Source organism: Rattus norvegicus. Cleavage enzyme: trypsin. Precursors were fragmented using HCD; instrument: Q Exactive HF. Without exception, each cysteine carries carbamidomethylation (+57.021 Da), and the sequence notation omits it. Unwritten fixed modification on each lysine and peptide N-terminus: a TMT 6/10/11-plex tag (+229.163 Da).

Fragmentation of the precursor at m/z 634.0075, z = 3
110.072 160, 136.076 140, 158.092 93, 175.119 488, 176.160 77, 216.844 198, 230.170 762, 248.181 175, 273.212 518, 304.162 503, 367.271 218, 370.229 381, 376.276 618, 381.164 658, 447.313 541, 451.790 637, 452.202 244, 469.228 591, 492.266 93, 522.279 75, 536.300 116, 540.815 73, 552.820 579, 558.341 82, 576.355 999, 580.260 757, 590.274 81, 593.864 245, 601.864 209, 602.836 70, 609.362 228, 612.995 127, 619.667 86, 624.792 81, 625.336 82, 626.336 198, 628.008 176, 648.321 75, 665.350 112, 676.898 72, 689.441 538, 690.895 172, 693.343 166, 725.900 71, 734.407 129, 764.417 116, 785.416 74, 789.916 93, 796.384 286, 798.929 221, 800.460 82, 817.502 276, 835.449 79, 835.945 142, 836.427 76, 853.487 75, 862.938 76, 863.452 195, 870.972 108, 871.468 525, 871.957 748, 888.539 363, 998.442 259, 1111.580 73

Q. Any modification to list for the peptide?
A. No reportable modification.

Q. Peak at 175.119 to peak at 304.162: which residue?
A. The step is 129.043; glutamate (E) has residue mass 129.043 and matches it.

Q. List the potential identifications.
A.
- TKVDSDLYSEER | almost certain

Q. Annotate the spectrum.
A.
ion	m/z
immonium Y	136.08
y1-NH3	158.09
y1	175.12
cleaved tag	230.17
y2	304.16
b4^2+	451.79
b6^2+	552.82
b7^2+	609.36
p-H2O^3+	628.01
b8^2+	690.90
b9-NH3^2+	725.90
b9^2+	734.41
y6	796.38
b10^2+	798.93
b11^2+	863.45
y8	998.44

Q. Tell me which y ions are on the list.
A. y1, y2, y6 and y8.

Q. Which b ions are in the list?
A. b4, b6, b7, b8, b9, b10 and b11.

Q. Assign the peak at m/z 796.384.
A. m/z 796.384 is identified as y6, representing the last 6 residues (LYSEER), charge 1+.

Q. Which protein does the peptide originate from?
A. Interferon gamma inducible protein, isoform CRA_a (Ifi47, A6HDU9), residues 200 to 211.